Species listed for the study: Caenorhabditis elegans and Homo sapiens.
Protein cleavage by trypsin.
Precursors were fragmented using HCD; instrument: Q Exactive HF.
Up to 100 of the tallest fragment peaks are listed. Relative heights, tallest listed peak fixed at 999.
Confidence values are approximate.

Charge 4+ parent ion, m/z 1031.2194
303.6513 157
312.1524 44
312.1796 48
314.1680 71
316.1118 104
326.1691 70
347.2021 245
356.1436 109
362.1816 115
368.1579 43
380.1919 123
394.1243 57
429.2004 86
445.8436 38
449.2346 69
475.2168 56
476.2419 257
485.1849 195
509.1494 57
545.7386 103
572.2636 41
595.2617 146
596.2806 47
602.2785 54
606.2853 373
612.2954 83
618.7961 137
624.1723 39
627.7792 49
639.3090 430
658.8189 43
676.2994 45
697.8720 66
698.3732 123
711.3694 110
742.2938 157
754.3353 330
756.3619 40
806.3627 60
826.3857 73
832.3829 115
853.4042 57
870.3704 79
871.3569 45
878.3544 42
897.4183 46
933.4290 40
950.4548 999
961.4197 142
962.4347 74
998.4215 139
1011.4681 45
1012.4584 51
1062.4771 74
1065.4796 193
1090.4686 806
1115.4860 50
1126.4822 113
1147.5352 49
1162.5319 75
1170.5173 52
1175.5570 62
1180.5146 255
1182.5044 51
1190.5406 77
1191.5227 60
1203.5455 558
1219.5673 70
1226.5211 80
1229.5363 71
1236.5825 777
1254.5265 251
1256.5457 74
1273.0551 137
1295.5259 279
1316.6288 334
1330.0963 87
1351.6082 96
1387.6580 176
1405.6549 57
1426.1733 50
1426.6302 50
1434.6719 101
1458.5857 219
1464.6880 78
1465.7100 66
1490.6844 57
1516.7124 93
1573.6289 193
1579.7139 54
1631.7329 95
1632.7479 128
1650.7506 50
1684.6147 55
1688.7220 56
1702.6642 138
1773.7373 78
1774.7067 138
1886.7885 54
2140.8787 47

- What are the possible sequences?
  RGSMYM(ox)QQQQPLLSTQDFNMAADIDPQNADVYHHR (0.95)

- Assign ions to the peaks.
  1236.5825,y10
1254.5265,b10
742.2938,b6
595.2617,b5
998.4215,b8
1273.0551,y22^2
618.7961,y10^2
1632.7479,y14-H2O
1126.4822,b9
711.3694,y5
1434.6719,y25^2
1351.6082,b11
612.2954,y4
870.3704,b7
1464.6880,b12
1062.4771,b9-CH4SO
826.3857,y6
1229.5363,y21^2
326.1691,internal IDP
1219.5673,y10-NH3
449.2346,y3
806.3627,b7-CH4SO
1579.7139,y13
1170.5173,y20-NH3^2
1650.7506,y14
1426.1733,y25-NH3^2
627.7792,b10^2
312.1796,y2
897.4183,y7
676.2994,b11^2
1011.4681,y8

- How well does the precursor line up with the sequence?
  The expected m/z is 1031.2217, making the error -2.3 ppm.